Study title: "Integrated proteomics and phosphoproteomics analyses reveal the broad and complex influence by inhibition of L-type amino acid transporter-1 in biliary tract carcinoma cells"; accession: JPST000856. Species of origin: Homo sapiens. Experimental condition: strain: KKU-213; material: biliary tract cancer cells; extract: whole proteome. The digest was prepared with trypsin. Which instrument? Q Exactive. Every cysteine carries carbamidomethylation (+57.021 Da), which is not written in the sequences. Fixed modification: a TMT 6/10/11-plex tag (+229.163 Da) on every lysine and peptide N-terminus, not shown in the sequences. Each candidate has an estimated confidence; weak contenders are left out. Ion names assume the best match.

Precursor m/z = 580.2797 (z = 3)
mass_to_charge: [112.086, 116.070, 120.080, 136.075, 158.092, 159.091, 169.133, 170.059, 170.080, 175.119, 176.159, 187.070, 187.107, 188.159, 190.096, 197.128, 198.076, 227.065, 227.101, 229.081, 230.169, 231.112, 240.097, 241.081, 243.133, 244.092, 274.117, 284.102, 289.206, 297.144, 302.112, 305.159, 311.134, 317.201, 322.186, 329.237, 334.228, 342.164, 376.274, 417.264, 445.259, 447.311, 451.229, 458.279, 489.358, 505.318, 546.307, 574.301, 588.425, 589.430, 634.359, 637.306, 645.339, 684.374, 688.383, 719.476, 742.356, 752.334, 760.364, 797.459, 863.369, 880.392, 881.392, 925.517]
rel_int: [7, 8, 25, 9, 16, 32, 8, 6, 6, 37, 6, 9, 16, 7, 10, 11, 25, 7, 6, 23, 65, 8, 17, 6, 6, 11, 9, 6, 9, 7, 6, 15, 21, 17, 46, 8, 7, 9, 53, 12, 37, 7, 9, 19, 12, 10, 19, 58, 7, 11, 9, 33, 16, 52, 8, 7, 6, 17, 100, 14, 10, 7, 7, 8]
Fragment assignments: imm R-NH3 at 112.086; imm F at 120.080; y1-NH3 at 158.092; imm W at 159.091; y1 at 175.119; AD internal at 187.070; intact tag at 230.169; QD internal at 244.092; DW-CO internal at 274.117; a1 at 289.206; DW internal at 302.112; y2-NH3 at 305.159; b1 at 317.201; y2 at 322.186; a2 at 417.264; b2 at 445.259; y3 at 451.229; a3 at 546.307; b3 at 574.301; y4 at 637.306; b4 at 645.339; b5-H2O at 742.356; y5 at 752.334; b5 at 760.364; y6-NH3 at 863.369; y6 at 880.392; y6 isotope at 881.392
Matches:
1. SQEADVQDWEFR (99%)
Mods: only the fixed ones
Formula: C73[13C]4H112N19[15N]O26
Calculated monoisotopic mass: 1737.8161 Da
Intensity explained: 58%
Bond coverage: 11 of 11
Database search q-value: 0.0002
Measured neutral mass: 1737.817 Da